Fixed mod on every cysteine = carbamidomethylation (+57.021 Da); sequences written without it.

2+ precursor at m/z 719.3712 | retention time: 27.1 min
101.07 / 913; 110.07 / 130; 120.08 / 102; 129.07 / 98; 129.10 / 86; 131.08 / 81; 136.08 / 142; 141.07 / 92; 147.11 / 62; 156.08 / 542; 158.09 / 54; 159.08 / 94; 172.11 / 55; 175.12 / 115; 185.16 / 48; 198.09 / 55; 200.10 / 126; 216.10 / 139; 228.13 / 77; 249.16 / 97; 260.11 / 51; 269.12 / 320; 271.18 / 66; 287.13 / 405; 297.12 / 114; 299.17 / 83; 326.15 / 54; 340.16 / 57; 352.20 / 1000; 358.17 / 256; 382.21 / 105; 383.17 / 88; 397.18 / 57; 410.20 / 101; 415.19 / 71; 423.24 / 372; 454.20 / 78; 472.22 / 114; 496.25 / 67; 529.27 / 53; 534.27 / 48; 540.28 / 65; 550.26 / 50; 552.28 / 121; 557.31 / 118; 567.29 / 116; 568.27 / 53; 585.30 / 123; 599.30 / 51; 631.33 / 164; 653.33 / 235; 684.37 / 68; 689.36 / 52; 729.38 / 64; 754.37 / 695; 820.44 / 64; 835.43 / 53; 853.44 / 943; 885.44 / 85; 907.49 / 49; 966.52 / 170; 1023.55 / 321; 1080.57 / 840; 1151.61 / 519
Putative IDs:
- ASQAGGIVTTEAPVH | firm
PTMs: none
Theoretical neutral mass: 1436.7260 Da
Mass error: +1.3 ppm
Bonds covered: 12 of 14
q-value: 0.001
Protein's organism: Streptomyces albidoflavus
Precursor neutral mass: 1436.728 Da
Termini: one end was not made by the enzyme
Residues the ladder does not order: A1-S2, P13-V14
Marked peaks: 101.07 imm Q, 110.07 imm H, 129.07 int AG, 131.08 a2, 141.07 b2-H2O, 156.08 y1, 159.08 b2, 172.11 int QA-CO, 198.09 int SQ-H2O, 200.10 int QA, 216.10 int SQ, 228.13 int GGI, 269.12 b3-H2O, 287.13 b3, 299.17 int AGGI, 340.16 b4-H2O, 352.20 y3, 358.17 b4, 397.18 b5-H2O, 415.19 b5, 423.24 y4, 454.20 b6-H2O, 472.22 b6, 534.27 y5-H2O, 552.28 y5, 557.31 a7, 567.29 b7-H2O, 568.27 b7-NH3, 585.30 b7, 631.33 y13-H2O²⁺, 653.33 y6, 684.37 b8, 754.37 y7, 835.43 y8-H2O, 853.44 y8, 966.52 y9, 1023.55 y10, 1080.57 y11, 1151.61 y12

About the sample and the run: Digestion was done with trypsin. How were the spectra acquired? On Orbitrap Exploris 480, using HCD.